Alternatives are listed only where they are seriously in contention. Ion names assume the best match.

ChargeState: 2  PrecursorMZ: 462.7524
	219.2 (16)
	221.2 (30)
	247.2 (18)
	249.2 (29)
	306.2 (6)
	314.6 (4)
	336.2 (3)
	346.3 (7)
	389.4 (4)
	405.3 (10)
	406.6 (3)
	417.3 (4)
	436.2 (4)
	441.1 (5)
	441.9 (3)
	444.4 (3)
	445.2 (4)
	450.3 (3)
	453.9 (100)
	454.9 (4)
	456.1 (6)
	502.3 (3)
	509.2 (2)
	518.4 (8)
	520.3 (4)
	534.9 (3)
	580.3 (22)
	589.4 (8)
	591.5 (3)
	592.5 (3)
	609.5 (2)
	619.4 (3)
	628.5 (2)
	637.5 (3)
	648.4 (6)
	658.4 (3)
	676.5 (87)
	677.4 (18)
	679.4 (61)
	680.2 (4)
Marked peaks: y2 = 306.2, y3 = 405.3, y4 = 518.4, y5 = 589.4, y6 = 676.5, b2 = 249.2, b3 = 336.2, b5 = 520.3, b6 = 619.4, y6-H2O = 658.4, b5-H2O = 502.3, a2 = 221.2, parent-H2O++ = 453.9, y6 M+1 = 677.4
Candidate sequences:
1. TFSALVMR [very strong, 99%]
Elemental formula: C41H69N11O11S
Error: +0.4 ppm
Matched intensity: 61%
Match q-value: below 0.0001
From protein: Calpain-A (CGI_10026186, K1Q056)
Protein positions: 956-963
Protein's organism: Magallana gigas

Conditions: This one is from Magallana gigas. Recorded for this sample: material: gill mitochondria; extract: phosphoprotein-enriched mitochondrial proteins. The protein sample was treated with trypsin for digestion. MS2 resolution: low (0.5 m/z tolerance).